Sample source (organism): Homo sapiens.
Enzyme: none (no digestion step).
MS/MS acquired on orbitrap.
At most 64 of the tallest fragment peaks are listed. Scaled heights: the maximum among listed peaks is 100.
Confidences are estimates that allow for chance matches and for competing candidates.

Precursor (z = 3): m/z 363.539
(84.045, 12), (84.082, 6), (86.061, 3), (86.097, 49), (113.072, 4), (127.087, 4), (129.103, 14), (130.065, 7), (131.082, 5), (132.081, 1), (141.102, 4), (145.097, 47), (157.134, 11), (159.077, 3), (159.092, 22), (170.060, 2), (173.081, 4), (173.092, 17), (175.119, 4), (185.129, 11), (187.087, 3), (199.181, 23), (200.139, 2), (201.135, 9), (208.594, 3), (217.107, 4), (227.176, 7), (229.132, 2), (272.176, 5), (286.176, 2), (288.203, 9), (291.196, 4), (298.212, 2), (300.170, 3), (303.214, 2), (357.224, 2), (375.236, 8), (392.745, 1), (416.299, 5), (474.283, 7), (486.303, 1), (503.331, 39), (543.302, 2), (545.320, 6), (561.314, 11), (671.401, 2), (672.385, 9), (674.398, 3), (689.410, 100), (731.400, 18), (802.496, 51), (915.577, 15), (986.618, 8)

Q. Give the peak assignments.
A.
y1 +R 175.119
y2 +L 288.203
y3 +W 474.283
y4 +A 545.320
y5 +W 731.400
b2 +GT 159.077
y3-NH3^2 229.132
a2 131.082
immonium K-NH3 84.082
immonium L/I 86.097
immonium W 159.092

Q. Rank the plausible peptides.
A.
1. GTAKWAWLR: 99%

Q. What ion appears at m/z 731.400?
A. Ion: y5. m/z: 731.400. Corresponds to the last 5 residues (WAWLR), charge 1+.

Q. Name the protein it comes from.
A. Superkiller complex protein 3 (SKIC3, Q6PGP7), residues 561 to 569.